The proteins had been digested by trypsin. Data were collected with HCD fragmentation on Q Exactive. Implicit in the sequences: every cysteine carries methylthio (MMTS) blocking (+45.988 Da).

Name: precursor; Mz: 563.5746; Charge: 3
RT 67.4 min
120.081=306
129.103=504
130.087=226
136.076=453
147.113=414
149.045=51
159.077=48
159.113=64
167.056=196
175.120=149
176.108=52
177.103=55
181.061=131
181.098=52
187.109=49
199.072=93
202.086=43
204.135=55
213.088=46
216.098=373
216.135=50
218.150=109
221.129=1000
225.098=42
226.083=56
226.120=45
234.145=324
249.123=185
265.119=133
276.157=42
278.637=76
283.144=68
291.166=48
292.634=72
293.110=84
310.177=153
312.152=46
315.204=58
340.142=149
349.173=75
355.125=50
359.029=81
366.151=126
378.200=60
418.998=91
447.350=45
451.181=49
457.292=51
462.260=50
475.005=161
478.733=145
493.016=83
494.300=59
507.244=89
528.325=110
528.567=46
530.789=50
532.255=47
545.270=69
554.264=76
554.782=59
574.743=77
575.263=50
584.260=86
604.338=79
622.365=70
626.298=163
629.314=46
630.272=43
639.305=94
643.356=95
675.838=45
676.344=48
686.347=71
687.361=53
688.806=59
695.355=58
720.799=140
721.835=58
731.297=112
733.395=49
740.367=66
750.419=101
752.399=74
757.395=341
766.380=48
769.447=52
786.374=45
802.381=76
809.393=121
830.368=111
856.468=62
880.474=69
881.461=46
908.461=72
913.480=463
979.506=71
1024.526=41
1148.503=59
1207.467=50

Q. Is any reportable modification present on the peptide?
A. Yes, it carries oxidation on M7.

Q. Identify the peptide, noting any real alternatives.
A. TFYEDEM[Oxidation]ASHLDSK (confidence 99%)

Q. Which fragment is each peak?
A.
120.081  immonium F
129.103  y(1)-H2O
130.087  y(1)-NH3
136.076  immonium Y
147.113  y(1)
216.135  y(2)-H2O
221.129  a(2)
234.145  y(2)
249.123  b(2)
349.173  y(3)
462.260  y(4)
574.743  y(10)++
630.272  y(11)-H2O++
686.347  y(6)
688.806  y(12)-CH4SO++
720.799  y(12)++
740.367  y(7)-NH3
757.395  y(7)
1148.503  y(10)

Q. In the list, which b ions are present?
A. b2.

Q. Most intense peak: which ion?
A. The ion a(2) accounts for m/z 221.129: the first 2 residues (TF), charge 1+, minus CO.

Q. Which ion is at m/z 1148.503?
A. m/z 1148.503: y(10), the last 10 residues (DEMASHLDSK), charge 1+.

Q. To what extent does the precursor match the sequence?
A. The m/z should be 563.5751 in theory, so the error is -0.9 ppm.